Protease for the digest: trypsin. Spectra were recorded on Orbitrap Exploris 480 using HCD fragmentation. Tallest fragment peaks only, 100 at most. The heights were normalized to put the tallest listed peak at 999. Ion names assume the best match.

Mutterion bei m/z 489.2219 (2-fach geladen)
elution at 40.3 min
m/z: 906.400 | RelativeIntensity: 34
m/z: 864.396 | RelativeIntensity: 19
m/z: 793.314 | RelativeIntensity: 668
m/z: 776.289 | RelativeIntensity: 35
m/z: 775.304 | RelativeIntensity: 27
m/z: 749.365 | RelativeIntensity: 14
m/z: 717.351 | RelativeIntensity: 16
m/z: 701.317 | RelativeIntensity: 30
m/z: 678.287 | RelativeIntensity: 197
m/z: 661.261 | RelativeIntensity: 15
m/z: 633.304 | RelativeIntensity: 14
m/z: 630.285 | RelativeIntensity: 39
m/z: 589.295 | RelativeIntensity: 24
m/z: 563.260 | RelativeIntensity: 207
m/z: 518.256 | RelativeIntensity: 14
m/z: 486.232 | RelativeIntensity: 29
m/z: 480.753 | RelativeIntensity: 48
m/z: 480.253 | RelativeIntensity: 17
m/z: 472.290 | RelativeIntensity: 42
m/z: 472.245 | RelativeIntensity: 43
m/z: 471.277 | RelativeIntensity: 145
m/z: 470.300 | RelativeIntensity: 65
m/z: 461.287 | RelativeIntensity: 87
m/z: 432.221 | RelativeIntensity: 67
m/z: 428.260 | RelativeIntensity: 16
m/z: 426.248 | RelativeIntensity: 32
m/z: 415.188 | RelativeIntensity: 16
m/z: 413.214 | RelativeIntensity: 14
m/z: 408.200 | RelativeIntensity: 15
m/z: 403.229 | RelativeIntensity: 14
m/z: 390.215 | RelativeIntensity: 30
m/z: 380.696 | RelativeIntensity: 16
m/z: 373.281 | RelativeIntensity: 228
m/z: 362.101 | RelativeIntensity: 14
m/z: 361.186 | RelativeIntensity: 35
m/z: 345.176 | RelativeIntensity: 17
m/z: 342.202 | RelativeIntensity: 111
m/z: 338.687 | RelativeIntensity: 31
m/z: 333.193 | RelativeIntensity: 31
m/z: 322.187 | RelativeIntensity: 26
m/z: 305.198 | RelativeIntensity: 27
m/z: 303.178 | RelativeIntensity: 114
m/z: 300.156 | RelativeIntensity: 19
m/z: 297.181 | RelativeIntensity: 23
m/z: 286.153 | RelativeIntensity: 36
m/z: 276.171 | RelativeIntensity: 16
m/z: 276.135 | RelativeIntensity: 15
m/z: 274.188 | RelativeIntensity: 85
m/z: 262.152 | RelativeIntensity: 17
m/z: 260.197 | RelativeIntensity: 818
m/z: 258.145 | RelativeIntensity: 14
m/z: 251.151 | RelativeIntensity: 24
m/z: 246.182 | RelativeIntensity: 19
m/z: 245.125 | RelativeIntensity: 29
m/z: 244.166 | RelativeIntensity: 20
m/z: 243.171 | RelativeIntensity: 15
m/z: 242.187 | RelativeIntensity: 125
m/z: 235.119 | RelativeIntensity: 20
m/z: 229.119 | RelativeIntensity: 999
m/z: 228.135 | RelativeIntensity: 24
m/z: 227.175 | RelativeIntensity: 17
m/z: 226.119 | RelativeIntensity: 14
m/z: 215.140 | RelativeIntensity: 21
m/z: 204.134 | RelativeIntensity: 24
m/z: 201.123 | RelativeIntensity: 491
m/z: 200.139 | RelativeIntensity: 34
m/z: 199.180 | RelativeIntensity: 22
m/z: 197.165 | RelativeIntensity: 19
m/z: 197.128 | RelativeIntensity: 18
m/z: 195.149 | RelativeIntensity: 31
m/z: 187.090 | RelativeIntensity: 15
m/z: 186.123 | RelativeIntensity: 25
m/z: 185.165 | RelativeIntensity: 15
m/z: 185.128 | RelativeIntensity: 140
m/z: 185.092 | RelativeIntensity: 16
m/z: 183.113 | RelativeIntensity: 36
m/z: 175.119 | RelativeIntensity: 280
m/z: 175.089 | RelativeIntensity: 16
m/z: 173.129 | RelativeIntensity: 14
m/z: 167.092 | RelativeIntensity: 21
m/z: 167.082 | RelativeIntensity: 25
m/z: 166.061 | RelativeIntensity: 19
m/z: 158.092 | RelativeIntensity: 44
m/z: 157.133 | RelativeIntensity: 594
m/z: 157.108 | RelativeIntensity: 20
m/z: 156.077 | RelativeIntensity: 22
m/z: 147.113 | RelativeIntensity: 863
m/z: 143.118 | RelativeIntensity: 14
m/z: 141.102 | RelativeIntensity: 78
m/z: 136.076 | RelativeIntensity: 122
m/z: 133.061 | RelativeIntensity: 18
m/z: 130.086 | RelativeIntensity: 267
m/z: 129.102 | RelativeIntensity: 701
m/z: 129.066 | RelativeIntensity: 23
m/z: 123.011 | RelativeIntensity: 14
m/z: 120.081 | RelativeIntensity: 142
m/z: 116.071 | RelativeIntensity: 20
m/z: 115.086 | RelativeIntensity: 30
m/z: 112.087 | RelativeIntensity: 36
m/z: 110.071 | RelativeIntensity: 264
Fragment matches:
  175.119 y1+
  303.178 y2+
  432.221 y3+
  563.260 y4+
  678.287 y5+
  793.314 y6+
  906.400 y7+
  185.128 b2+
  300.156 b3+
  157.108 y1-H2O+
  158.092 y1-NH3+
  286.153 y2-NH3+
  661.261 y5-NH3+
  775.304 y6-H2O+
  776.289 y6-NH3+
  157.133 a2+
  362.101 int DDM
  112.087 imm. R-NH3
Possible sequences:
- ALDDMEQR (prob. 99%)
PTMs: none
Calculated monoisotopic mass: 976.4284 Da
Mass error: +0.9 ppm
Precursor neutral mass: 976.429 Da